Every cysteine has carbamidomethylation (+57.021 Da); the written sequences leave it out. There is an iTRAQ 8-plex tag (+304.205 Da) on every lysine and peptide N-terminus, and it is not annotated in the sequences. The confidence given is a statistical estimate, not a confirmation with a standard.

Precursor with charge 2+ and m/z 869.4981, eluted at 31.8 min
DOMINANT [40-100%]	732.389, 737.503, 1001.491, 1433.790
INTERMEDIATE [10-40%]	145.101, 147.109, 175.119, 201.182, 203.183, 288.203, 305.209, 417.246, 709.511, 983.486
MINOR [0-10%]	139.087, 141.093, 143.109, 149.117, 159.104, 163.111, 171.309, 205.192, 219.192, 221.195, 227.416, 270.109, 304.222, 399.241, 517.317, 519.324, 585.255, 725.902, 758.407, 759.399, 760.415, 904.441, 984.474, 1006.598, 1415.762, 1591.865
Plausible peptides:
1. KPGDLSDELR, probability 0.99
Modifications: only the fixed ones | Precursor error: -3.8 ppm | Intensity explained: 67% | Bond coverage: 6 of 9 | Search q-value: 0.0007 | Observed mass: 1736.982 Da | Residues whose order the peaks leave open: G3-D4, L5-D7
Annotated peaks: 175.12 = y1, 270.11 = internal PGD, 288.20 = y2, 399.24 = y3-H2O, 417.25 = y3, 585.26 = internal PGDLSD, 709.51 = a1, 725.90 = b8(2+), 732.39 = y6, 737.50 = b1, 904.44 = y8, 983.49 = y9-H2O, 984.47 = y9-NH3, 1001.49 = y9, 1006.60 = b4, 1433.79 = b8-NH3

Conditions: The origin of the sample is Capra hircus. Recorded for this sample: strain: Anhui white goat; material: ovary; itraq mix: prepubertal and pubertal ovaries. Digestion: trypsin. Spectra from Q Exactive HF.